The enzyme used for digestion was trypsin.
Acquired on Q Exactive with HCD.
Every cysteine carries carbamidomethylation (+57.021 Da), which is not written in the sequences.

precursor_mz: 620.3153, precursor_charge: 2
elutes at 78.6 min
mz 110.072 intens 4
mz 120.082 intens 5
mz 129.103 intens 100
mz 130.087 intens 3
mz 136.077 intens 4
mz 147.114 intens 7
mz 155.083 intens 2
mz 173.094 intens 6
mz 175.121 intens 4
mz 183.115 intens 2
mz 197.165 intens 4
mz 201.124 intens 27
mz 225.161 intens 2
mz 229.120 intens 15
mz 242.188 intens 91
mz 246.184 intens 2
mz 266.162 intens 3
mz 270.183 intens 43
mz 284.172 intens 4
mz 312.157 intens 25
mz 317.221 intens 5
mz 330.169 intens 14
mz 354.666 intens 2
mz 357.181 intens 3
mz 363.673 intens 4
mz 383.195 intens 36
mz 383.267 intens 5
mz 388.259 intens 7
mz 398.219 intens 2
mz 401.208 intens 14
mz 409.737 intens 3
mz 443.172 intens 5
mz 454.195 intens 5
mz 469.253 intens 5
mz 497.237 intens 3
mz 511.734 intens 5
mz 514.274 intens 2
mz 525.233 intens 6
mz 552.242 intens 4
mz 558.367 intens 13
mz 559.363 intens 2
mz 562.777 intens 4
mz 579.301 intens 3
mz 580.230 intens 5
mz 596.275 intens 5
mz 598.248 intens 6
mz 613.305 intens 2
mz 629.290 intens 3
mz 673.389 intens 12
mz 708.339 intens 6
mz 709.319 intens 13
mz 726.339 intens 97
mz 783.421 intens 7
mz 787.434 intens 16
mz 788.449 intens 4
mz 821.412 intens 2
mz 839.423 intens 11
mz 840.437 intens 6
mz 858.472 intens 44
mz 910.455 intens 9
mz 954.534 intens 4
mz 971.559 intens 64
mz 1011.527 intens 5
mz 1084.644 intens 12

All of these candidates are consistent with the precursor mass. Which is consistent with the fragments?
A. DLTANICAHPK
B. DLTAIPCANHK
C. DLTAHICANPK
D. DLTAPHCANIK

DLTAIPCANHK, labeled B.

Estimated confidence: 99%
Matched peaks: 110.072: Imm-H | 129.103: y1-H2O | 130.087: y1-NH3 | 147.114: y1 | 201.124: a2 | 229.120: b2 | 266.162: y2-H2O | 284.172: y2 | 312.157: b3-H2O | 330.169: b3 | 363.673: y6++ | 383.195: b4-H2O | 398.219: y3 | 401.208: b4 | 443.172: internal PCAN | 469.253: y4 | 580.230: internal PCANH | 629.290: y5 | 709.319: y6-NH3 | 726.339: y6 | 839.423: y7 | 910.455: y8 | 1011.527: y9